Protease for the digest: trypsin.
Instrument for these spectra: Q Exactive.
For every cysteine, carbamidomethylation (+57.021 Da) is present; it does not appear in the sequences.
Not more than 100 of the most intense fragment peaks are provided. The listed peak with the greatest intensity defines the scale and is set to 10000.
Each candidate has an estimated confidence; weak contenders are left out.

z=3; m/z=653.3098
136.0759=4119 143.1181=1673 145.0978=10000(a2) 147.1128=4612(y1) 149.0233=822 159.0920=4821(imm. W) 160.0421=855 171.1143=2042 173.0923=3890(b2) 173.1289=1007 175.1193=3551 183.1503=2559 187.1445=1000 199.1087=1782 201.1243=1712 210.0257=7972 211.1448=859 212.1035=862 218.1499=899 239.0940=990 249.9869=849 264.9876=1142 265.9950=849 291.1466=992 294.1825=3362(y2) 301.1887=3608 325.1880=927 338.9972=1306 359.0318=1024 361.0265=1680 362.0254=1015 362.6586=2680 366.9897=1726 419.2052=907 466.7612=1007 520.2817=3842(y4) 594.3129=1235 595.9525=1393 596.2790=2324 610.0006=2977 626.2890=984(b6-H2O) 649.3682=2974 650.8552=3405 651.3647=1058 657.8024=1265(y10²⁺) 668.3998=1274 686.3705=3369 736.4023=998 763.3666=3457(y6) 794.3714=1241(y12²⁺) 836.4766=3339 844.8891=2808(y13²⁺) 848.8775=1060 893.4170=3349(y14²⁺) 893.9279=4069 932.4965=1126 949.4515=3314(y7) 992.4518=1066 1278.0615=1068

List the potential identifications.
TAPTSWHDLWENPEFK (99%)

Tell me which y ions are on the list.
y1, y2, y4, y6, y7, y10, y12, y13 and y14.

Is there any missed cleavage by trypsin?
No site was missed.

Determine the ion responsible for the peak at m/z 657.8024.
m/z 657.8024 represents y10²⁺, namely the last 10 residues (HDLWENPEFK), charge 2+.